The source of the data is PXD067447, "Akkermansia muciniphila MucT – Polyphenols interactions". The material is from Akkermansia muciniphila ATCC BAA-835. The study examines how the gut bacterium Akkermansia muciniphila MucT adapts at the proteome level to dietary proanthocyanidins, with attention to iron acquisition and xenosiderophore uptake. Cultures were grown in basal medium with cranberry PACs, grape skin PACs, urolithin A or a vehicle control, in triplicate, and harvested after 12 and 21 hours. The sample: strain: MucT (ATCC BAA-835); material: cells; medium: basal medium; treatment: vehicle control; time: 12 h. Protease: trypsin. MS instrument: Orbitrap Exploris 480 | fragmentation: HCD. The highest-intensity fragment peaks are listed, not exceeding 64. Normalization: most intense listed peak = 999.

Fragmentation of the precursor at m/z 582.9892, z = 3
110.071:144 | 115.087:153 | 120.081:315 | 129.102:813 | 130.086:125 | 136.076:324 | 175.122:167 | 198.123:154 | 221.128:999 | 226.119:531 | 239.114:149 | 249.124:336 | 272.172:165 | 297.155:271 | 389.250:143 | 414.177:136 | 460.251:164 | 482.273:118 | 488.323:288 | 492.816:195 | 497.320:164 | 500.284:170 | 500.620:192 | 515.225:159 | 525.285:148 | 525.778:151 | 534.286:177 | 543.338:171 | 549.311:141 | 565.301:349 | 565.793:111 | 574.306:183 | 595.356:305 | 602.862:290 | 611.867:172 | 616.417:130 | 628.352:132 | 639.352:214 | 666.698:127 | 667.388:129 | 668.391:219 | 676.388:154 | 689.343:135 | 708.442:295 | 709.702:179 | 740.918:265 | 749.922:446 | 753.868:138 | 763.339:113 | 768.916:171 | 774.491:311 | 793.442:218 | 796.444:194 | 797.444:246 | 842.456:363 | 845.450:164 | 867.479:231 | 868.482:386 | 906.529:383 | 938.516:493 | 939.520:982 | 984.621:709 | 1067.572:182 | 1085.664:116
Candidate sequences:
- TFFEHTPIGTKVTIR (prob. 50%)
- TFFEHTPLGTKVTIR (prob. 50%)
These differ only by I and L, which have the same mass.
Neutral mass: 1745.946 Da
Matched peaks (top candidate): 110.07 = immonium H; 120.08 = immonium F; 175.12 = y(1); 221.13 = a(2); 249.12 = b(2); 389.25 = y(3); 414.18 = internal FEH; 488.32 = y(4); 492.82 = y(9)++; 500.28 = y(13)+++; 500.62 = y(13)+++ 13C; 515.23 = internal FEHT; 543.34 = y(10)++; 549.31 = y(14)+++; 602.86 = y(11)-H2O++; 611.87 = y(11)++; 616.42 = y(5); 667.39 = y(12)-H2O++; 676.39 = y(12)++; 740.92 = y(13)-H2O++; 749.92 = y(13)++; 763.34 = b(6); 774.49 = y(7); 984.62 = y(9); 1085.66 = y(10)
Likely interfering peptide: PRDIIILECTEAKAEGKPTSR, charge 4, m/z 582.57; its peaks: 460.25 = y(4); 482.27 = b(4); 595.36 = b(5); 708.44 = b(6); 845.45 = y(8)